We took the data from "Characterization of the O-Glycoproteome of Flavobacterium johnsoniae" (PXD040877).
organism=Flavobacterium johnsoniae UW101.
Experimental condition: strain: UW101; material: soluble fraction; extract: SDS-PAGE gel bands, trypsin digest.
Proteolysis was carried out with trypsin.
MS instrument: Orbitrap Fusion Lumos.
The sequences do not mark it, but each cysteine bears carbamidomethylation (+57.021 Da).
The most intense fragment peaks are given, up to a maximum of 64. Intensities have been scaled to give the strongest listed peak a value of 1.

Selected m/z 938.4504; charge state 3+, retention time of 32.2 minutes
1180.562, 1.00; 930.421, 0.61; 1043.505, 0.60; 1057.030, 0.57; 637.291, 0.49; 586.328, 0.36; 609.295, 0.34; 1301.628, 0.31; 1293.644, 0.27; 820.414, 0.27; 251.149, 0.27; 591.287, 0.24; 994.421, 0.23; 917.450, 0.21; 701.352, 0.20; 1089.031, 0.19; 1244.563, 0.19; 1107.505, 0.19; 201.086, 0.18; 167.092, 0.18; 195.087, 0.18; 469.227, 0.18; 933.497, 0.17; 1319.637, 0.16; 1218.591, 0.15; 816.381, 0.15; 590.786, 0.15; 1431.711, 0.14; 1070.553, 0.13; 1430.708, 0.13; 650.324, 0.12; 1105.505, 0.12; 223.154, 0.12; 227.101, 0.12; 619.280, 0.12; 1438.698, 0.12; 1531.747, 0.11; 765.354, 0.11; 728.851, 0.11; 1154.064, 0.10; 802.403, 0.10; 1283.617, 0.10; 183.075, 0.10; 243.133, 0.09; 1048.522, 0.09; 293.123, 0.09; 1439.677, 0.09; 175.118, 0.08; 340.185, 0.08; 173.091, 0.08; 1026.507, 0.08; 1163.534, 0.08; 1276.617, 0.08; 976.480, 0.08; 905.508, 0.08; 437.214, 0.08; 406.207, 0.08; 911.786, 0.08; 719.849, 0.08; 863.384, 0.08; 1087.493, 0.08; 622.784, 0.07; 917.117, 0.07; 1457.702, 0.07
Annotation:
175.118: y1
650.324: y6
765.354: y7
994.421: y9
1107.505: y10
1244.563: y11
622.784: y11 2+
1089.031: y19 2+
201.086: b2
637.291: b6
863.384: b8
1105.505: b10
1218.591: b11
1319.637: b12
728.851: b13 2+
586.328: y6-CH4SO
701.352: y7-CH4SO
816.381: y8-CH4SO
930.421: y9-CH4SO
1043.505: y10-CH4SO
1180.562: y11-CH4SO
590.786: y11-CH4SO 2+
1293.644: y12-CH4SO
1430.708: y13-CH4SO
1531.747: y14-CH4SO
1057.030: y19-CH4SO 2+
183.075: b2-H2O
619.280: b6-H2O
1087.493: b10-H2O
1301.628: b12-H2O
1438.698: b13-H2O
719.849: b13-H2O 2+
173.091: a2
609.295: a6
917.117: p-CH4SO 3+
340.185: PEL internal
437.214: LEGH internal
469.227: PELE internal
917.450: p-CH4SO 3+ 13C
1431.711: y13-CH4SO 13C
Peptide: EALEGHPELELTHIHLNDDTVAGM[Oxidation]R (99%)
Precursor mass error: -5.6 ppm
Explained intensity: 74%
Bond coverage: 13 of 24
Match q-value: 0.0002
Protein's organism: Flavobacterium johnsoniae
Observed mass: 2812.329 Da
Order taken from the database: E1-A2, L3-H6, P7-E8, L9-E10, N17-D18, T20-M24